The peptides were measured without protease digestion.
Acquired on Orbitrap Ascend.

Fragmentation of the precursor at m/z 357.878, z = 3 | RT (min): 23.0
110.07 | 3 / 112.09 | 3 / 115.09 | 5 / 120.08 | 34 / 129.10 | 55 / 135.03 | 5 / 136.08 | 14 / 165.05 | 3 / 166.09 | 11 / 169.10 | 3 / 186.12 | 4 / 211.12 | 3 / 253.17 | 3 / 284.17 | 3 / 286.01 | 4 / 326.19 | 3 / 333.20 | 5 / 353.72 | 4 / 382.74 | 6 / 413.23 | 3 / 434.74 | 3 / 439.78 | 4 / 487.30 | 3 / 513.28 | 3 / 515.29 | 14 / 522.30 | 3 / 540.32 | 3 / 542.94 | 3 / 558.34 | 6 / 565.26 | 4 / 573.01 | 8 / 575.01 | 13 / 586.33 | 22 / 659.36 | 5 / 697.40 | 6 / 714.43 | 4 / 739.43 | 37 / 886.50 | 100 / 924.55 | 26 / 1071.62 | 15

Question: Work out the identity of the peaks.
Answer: y1 = 166.09, y4 = 522.30, y5 = 659.36, y7 = 886.50, b2 = 186.12, b6++ = 353.72, b2-NH3 = 169.10, b3-H2O++ = 120.08, prec = 1071.62, Imm-H = 110.07, Imm-R-NH3 = 112.09

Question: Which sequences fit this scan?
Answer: GKARHRLSF (confidence 99%)

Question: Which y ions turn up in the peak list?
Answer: y1, y4, y5 and y7.